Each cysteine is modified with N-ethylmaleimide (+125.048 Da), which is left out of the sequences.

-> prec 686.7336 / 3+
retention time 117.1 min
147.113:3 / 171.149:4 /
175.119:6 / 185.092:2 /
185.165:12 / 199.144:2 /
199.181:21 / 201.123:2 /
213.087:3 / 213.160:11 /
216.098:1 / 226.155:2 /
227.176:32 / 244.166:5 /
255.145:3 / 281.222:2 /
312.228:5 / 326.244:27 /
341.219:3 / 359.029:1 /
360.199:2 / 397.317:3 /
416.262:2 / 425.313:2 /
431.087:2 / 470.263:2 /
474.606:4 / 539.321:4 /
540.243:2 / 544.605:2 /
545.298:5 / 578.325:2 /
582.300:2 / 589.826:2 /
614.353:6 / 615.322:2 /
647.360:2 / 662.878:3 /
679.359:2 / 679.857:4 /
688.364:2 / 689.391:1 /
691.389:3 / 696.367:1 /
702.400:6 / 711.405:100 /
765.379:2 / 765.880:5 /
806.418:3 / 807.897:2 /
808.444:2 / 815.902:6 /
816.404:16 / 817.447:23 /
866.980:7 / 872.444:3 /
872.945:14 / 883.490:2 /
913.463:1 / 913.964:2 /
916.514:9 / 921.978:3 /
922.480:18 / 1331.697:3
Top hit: LIVVPDPPHANRPLPPTPK (confident)
Modifications: none
Molecular formula: C96H156N26O24
Calculated mass: 2057.1786 Da
Share of listed intensity explained: 68%
Backbone bonds with an ion: 9 of 18
Measured neutral mass: 2057.179 Da
Order taken from the database: P5-D6, H9-L14, P15-T17
Identified fragments: 147.113: y1; 244.166: y2; 539.321: y5; 614.353: y11++; 662.878: y12++; 711.405: y13++; 817.447: y15++; 866.980: y16++; 578.325: y16+++; 916.514: y17++; 227.176: b2; 326.244: b3; 425.313: b4; 226.155: y2-H2O; 702.400: y13-H2O++; 808.444: y15-H2O++; 199.181: a2; 397.317: a4; 171.149: internal-VV-CO; 185.092: internal-PD-CO; 185.165: internal-IV-CO; 199.144: internal-VV; 213.087: internal-PD; 213.160: internal-IV; 312.228: internal-IVV

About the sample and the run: The material is from Drosophila melanogaster. The sample: strain: S2R+; material: cells; genotype: control knockdown (lacZ dsRNA). Digestion was done with trypsin. Spectra were recorded on Q Exactive Plus using HCD fragmentation.